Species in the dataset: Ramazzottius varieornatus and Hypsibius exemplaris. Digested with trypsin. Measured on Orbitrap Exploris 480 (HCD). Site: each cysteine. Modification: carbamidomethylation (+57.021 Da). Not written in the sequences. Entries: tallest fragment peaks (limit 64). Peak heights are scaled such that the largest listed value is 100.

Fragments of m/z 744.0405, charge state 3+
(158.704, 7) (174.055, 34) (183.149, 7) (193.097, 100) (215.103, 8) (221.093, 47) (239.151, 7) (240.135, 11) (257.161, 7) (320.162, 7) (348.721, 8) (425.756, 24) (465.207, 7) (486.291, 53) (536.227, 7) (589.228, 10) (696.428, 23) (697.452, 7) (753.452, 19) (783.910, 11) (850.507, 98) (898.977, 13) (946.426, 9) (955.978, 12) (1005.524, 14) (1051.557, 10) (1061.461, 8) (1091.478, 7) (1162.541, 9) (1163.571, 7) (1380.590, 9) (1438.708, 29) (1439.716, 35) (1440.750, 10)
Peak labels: y4 = 486.29, y6 +PL = 696.43, y6(2+) = 348.72, y7 +G = 753.45, y8 +P = 850.51, y8(2+) = 425.76, y13 = 1438.71, y14(2+) +K = 783.91, y17(2+) +DTQ = 955.98, y18(2+) +V = 1005.52, b2 +GY = 221.09, b3 +V = 320.16, b5 +DT = 536.23, b11 = 1162.54, b12 +W[+31.9898] = 1380.59, y9-NH3 = 1051.56, a2 = 193.10, internal VD = 215.10, internal QK = 257.16, internal PDSAW[+31.9898] = 589.23, y13 13C = 1439.72
Sequence: GYVDTQKPDSAW[+31.9898]PGPLPLEK
Chance of being right: 90%
Mods: dioxidation on W12; Formula: C101H152N24O33; Calculated monoisotopic mass: 2229.0954 Da; Precursor error: +1.9 ppm; Species: Hypsibius exemplaris; Residues whose order the peaks leave open: G1-Y2, D4-T5, P8-A11, P15-L16, P17-K20